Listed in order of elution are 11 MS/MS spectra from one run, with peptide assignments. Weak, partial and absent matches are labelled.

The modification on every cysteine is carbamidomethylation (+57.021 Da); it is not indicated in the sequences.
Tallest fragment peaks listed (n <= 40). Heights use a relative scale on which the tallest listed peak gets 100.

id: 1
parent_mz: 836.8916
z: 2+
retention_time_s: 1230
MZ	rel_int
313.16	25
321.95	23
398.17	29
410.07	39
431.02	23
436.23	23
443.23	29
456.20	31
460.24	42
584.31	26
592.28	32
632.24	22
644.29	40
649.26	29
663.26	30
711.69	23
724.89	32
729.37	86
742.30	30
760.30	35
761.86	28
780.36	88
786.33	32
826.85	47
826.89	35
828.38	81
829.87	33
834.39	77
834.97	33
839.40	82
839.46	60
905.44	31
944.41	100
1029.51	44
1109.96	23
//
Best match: LASENEYHPATPSEK
Probability correct: 0.85
Mass error: -3.2 ppm | Measured neutral mass: 1671.769 Da | Residues whose order the peaks leave open: A2-E6, Y7-H8, P9-T11, P12-K15
What each peak is:
m/z 460.24: y4
m/z 729.37: y7 +PAT
m/z 1029.51: y9 +YH
m/z 780.36: y14++
m/z 644.29: b6
m/z 944.41: b8 +YH
m/z 828.38: prec-NH3++

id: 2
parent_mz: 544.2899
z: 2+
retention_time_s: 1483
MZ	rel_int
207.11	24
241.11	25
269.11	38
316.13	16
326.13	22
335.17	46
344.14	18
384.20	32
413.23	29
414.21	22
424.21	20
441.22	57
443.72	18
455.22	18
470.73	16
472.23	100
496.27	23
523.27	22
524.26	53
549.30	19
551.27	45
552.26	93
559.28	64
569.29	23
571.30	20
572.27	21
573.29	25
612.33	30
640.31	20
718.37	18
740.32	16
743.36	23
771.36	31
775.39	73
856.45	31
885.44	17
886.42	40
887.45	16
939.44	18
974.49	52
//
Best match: IAQGFVHMGK
Probability correct: 0.99
Mass error: +0.7 ppm | Measured neutral mass: 1086.565 Da | Residues whose order the peaks leave open: A2-Q3, M8-K10
What each peak is:
m/z 335.17: y3 +MGK
m/z 472.23: y4 +H
m/z 571.30: y5 +V
m/z 718.37: y6 +F
m/z 775.39: y7 +G
m/z 974.49: y9 +AQ
m/z 886.42: y8-NH3
m/z 443.72: y8-NH3++
m/z 326.13: int HMG
m/z 384.20: int FVH
m/z 441.22: int GFVH

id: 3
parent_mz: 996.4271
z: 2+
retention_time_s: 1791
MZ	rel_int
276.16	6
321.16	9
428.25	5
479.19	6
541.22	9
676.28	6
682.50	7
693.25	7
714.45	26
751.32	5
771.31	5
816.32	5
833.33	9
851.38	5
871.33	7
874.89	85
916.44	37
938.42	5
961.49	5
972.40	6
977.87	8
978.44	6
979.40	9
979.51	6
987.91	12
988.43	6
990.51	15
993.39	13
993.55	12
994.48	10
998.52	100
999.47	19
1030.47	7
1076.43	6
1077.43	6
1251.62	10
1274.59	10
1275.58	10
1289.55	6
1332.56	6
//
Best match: NEPAEYEENPDSLNNEK
Probability correct: 0.90
Mass error: +0.2 ppm | Measured neutral mass: 1990.840 Da | Residues whose order the peaks leave open: N1-E2, P3-E5, Y6-E7, P10-N15, E16-K17
What each peak is:
m/z 276.16: y2 +EK
m/z 916.44: y8
m/z 1030.47: y9 +N
m/z 874.89: y15++
m/z 541.22: b5
m/z 833.33: b7 +YE
m/z 1076.43: b9 +EN
m/z 816.32: b7-NH3
m/z 987.91: prec-NH3++
m/z 1077.43: b9 M+1

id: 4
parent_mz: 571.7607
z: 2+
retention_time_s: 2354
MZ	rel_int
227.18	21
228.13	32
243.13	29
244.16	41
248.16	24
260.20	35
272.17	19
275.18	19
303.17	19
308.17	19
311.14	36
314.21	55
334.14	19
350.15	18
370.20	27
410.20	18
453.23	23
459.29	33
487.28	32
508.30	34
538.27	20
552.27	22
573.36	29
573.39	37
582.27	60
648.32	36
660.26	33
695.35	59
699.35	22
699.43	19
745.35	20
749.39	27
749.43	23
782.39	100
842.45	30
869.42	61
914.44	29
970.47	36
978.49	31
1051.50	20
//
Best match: EGSSSLQFCK
Probability correct: 0.90
Mass error: -0.5 ppm | Protein match: Uncharacterized protein T20E23_190 (T20E23_190, Q9SCR6) | Measured neutral mass: 1141.507 Da | Residues whose order the peaks leave open: E1-S3, Q7-K10
What each peak is:
m/z 582.27: y4
m/z 695.35: y5 +L
m/z 782.39: y6 +S
m/z 869.42: y7 +S

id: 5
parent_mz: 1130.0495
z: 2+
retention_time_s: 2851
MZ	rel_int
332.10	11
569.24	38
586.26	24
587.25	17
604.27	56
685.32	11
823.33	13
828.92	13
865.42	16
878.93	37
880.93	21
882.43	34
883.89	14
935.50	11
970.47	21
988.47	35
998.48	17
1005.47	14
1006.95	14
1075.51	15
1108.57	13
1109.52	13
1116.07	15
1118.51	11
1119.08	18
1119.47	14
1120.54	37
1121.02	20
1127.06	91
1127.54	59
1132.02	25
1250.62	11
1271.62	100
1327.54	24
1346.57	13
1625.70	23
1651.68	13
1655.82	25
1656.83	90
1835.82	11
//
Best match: QMSGTVPSSIPVSYGSFQGTTK
Probability correct: 0.60
Measured neutral mass: 2258.084 Da
What each peak is:
m/z 1655.82: y16
m/z 604.27: b6
m/z 988.47: b10
m/z 1271.62: b13 +PVS
m/z 586.26: b6-H2O
m/z 587.25: b6-NH3

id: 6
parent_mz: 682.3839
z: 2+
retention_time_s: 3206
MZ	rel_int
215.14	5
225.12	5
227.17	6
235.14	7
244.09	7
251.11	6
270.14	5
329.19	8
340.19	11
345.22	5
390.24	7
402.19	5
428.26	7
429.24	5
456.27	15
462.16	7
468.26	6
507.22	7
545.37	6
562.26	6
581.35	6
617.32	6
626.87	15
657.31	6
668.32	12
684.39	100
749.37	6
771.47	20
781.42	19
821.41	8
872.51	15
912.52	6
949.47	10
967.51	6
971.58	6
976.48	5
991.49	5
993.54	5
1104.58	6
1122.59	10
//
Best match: KLEGGPFFDLLK
Probability correct: 0.90
Mass error: -1.1 ppm | Measured neutral mass: 1362.753 Da | Residues whose order the peaks leave open: K1-L2, G4-D9, L11-K12
What each peak is:
m/z 993.54: y9
m/z 1122.59: y10 +E
m/z 991.49: b9
m/z 1104.58: b10 +L
Looks chimeric with: LLYVTPELIATK (2+), giving b2 227.17, b3 390.24, y5 545.37, y7 771.47, y8 872.51, y9 971.58

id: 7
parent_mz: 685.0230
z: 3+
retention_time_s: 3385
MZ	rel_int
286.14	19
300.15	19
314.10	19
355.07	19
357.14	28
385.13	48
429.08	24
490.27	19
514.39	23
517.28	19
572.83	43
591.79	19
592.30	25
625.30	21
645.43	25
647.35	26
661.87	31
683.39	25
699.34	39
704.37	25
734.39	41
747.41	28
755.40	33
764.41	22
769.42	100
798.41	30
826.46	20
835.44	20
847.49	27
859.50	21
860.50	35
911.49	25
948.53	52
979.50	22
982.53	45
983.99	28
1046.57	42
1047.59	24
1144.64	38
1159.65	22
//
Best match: ESDALSQLNLAIVGHVDSGK
Probability correct: 0.90
Mass error: -0.8 ppm | Measured neutral mass: 2052.047 Da | Residues whose order the peaks leave open: E1-L5, S6-Q7, L8-L10, G14-K20
What each peak is:
m/z 699.34: y7
m/z 798.41: y8 +V
m/z 911.49: y9 +I
m/z 982.53: y10 +A
m/z 661.87: y13++ +LNL
m/z 769.42: y15++ +SQ
m/z 625.30: y6-NH3
m/z 314.10: b3-H2O
m/z 385.13: b4-H2O
m/z 300.15: int DAL

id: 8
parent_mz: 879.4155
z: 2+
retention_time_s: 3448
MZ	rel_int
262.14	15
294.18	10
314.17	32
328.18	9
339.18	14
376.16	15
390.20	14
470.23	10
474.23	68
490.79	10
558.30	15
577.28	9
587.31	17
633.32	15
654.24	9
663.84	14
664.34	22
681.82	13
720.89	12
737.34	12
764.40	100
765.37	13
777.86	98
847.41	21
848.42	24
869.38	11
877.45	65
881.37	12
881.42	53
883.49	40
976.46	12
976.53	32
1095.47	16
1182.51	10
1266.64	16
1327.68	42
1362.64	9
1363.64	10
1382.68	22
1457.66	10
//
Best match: M[Oxidation]DIDYQVLHDAFFK
Probability correct: 0.90
Mass error: +1.9 ppm | Measured neutral mass: 1756.816 Da | Residues whose order the peaks leave open: M1-I3, D4-Y5, L8-F12, F13-K14
What each peak is:
m/z 294.18: y2 +FK
m/z 877.45: y7
m/z 976.53: y8 +V
m/z 1382.68: y11 +DYQ
m/z 376.16: b3 +M[Oxidation]DI
m/z 654.24: b5 +DY
m/z 881.37: b7 +QV
m/z 976.46: b8-H2O
m/z 847.41: prec-CH4SO++

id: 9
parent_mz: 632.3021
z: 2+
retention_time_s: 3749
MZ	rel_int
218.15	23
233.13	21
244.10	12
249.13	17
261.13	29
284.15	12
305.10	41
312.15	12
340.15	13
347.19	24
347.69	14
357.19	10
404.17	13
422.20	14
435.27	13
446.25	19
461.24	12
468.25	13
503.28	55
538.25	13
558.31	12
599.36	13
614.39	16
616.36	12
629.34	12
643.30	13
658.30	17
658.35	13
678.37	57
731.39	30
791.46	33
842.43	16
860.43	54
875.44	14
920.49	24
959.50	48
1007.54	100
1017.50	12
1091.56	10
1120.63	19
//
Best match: [Acetyl]-MMVEDLGVEAK
Probability correct: 0.99
Mass error: +0.8 ppm | Measured neutral mass: 1262.590 Da | Residues whose order the peaks leave open: M1-M2, A10-K11
What each peak is:
m/z 218.15: y2 +AK
m/z 347.19: y3 +E
m/z 446.25: y4 +V
m/z 503.28: y5 +G
m/z 616.36: y6 +L
m/z 731.39: y7 +D
m/z 860.43: y8 +E
m/z 959.50: y9 +V
m/z 305.10: b2 +[Acetyl]-MM
m/z 404.17: b3 +V
m/z 357.19: y7-H2O++
m/z 842.43: y8-H2O
m/z 422.20: y8-NH3++

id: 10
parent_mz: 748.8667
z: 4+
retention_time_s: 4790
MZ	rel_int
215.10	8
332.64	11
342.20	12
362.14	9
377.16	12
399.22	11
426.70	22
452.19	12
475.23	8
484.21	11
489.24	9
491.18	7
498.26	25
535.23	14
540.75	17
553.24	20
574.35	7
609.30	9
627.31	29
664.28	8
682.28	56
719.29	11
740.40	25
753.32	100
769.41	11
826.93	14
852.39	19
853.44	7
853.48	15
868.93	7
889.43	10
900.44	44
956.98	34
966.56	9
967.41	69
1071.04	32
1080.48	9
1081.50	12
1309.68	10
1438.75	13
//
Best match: HNAETEAVDLLM[Oxidation]DVEDLDLLLEHVDK
Probability correct: 0.99
Mass error: -0.2 ppm | Protein match: 26S proteasome non-ATPase regulatory subunit 2 homolog A (RPN1A, Q9SIV2) | Measured neutral mass: 2991.438 Da | Residues whose order the peaks leave open: H1-E4, D16-D18, H23-K26
What each peak is:
m/z 498.26: y4
m/z 627.31: y5 +E
m/z 740.40: y6 +L
m/z 853.48: y7 +L
m/z 966.56: y8 +L
m/z 1309.68: y11 +DLD
m/z 1438.75: y12 +E
m/z 769.41: y13++ +V
m/z 826.93: y14++ +D
m/z 900.44: y15++ +M[Oxidation]
m/z 956.98: y16++ +L
m/z 1071.04: y18++ +DL
m/z 452.19: b4
m/z 553.24: b5 +T
m/z 682.28: b6 +E
m/z 753.32: b7 +A
m/z 377.16: b7++
m/z 852.39: b8 +V
m/z 426.70: b8++
m/z 967.41: b9 +D
m/z 484.21: b9++
m/z 1080.48: b10 +L
m/z 540.75: b10++
m/z 609.30: y5-H2O
m/z 535.23: b5-H2O
m/z 664.28: b6-H2O
m/z 332.64: b6-H2O++
m/z 215.10: int VD
m/z 342.20: int DLL
m/z 362.14: int M[Oxidation]DV
m/z 475.23: int LM[Oxidation]DV
m/z 489.24: int DLLM[Oxidation]

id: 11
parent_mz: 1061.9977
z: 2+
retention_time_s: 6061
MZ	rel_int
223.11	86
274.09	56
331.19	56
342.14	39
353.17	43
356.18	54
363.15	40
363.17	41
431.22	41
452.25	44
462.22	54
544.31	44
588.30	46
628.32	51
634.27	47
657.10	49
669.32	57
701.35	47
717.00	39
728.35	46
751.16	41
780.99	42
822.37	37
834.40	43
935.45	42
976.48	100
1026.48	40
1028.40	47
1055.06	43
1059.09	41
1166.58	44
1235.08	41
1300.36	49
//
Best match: EVEFEDLIDVTEEIVQES
Probability correct: 0.60
Measured neutral mass: 2121.981 Da
What each peak is:
m/z 363.15: y3 +QES
m/z 462.22: y4 +V
m/z 634.27: b5

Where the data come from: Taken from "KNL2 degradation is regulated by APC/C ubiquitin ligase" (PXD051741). Organism: Arabidopsis thaliana. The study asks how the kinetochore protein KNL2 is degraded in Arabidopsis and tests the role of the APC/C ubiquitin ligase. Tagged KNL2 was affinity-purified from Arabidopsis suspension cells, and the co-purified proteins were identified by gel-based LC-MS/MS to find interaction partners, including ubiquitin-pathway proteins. Recorded for this sample: extract: IgG bead affinity purification, in-gel tryptic digest. Digested with trypsin. Acquisition was done on maXis.